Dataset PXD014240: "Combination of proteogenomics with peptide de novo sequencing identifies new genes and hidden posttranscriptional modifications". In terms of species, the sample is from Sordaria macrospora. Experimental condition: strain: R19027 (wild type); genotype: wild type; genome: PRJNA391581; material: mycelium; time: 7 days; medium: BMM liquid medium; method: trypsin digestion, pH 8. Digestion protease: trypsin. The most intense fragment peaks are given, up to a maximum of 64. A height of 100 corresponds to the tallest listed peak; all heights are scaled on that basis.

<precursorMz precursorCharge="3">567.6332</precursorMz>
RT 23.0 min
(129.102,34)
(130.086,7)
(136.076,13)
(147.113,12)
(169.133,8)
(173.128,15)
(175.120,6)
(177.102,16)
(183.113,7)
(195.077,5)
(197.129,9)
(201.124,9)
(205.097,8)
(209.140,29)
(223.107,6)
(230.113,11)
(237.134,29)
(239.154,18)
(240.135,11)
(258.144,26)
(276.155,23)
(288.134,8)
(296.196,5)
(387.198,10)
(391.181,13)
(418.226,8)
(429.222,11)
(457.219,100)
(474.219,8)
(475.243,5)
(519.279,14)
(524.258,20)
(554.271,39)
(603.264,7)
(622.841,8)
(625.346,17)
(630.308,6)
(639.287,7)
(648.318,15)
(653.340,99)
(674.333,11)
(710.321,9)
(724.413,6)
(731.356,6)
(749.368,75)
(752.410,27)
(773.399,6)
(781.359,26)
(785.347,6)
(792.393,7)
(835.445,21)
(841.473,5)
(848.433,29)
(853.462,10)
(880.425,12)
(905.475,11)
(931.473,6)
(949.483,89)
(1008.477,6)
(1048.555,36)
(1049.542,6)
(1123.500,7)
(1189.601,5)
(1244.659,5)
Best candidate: HVGYPVVTVTEKDEK (0.99)
Molecular formula: C76H121N19O25
Calculated mass: 1699.8781 Da
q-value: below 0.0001
Protein: Aminopeptidase (SMACR_00380, A0A8S8ZP02)
Position in protein: 561-575
Species: Sordaria macrospora
Precursor neutral mass: 1699.878 Da
Labelled peaks: 457.22 [b(4)]; 653.34 [b(6)]; 949.48 [y(8)]; 749.37 [y(6)]; 554.27 [b(5)]; 1048.56 [y(9)]; 129.10 [y(1)-H2O]; 237.13 [b(2)]; 209.14 [a(2)]; 848.43 [y(7)]; 752.41 [b(7)]; 258.14 [y(2)-H2O]; 276.16 [y(2)]; 835.45 [b(8)-H2O]; 625.35 [a(6)]; 173.13 [int(VT-CO)]; 648.32 [y(5)]; 519.28 [y(4)]; 391.18 [y(3)]; 136.08 [imm Y]; 147.11 [y(1)]; 429.22 [a(4)]; 853.46 [b(8)]; 197.13 [int(PV)]; 201.12 [int(VT)]; 474.22 [int(TEKD)]; 169.13 [int(PV-CO)]; 622.84 [y(11)^2]; 418.23 [b(8)-H2O^2]; 130.09 [y(1)-NH3]; 183.11 [int(VT-H2O)]; 931.47 [y(8)-H2O]; 724.41 [a(7)]; 773.40 [y(14)-H2O^2]; 731.36 [y(6)-H2O]; 630.31 [y(5)-H2O]; 475.24 [y(8)^2]; 1244.66 [y(11)]; 296.20 [int(PVV)]